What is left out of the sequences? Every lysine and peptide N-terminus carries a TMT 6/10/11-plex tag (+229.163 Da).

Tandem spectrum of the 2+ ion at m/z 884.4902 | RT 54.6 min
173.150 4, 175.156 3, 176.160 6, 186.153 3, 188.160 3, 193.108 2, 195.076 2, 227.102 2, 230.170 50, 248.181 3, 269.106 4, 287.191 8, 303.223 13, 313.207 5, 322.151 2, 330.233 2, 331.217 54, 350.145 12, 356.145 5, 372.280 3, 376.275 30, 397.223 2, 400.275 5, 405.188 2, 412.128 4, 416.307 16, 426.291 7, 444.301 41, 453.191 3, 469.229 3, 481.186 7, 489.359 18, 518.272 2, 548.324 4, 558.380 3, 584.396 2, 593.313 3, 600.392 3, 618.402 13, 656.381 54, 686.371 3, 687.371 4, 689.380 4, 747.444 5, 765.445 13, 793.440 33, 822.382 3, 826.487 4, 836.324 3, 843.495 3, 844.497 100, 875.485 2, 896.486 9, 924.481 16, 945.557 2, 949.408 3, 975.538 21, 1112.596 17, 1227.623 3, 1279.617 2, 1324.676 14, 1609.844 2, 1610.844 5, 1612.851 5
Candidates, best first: {"TLPDHMPEELK": "99%"}
Mass error: +0.9 ppm
Explained intensity: 84%
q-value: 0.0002
Protein's organism: Drosophila melanogaster
Neutral mass: 1766.966 Da
Stretches of unproven order: none
Fragment matches: PE internal 227.102 | intact tag 230.170 | HM internal 269.106 | a1 303.223 | b1 331.217 | PDH internal 350.145 | PEE internal 356.145 | y1 376.275 | b5^2+ 397.223 | a2 416.307 | b2-18 426.291 | b2 444.301 | PEEL internal 469.229 | PDHM internal 481.186 | y2 489.359 | y3-18 600.392 | y3 618.402 | b4 656.381 | y4 747.444 | a5 765.445 | b5 793.440 | y5-18 826.487 | y5 844.497 | precursor-18^2+ 875.485 | a6 896.486 | b6 924.481 | y6 975.538 | y7 1112.596 | y8 1227.623 | b9 1279.617 | y9 1324.676

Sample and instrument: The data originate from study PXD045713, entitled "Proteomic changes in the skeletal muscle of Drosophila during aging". The sample comes from Drosophila melanogaster. The sample: run type: fraction series; strain: w1118; material: thorax (skeletal muscle), male; mixed conditions: age 1 week and 8 weeks; fraction: 11. Proteins were proteolysed with trypsin. Mass spectrometer: Orbitrap Fusion. Fragmentation method: HCD.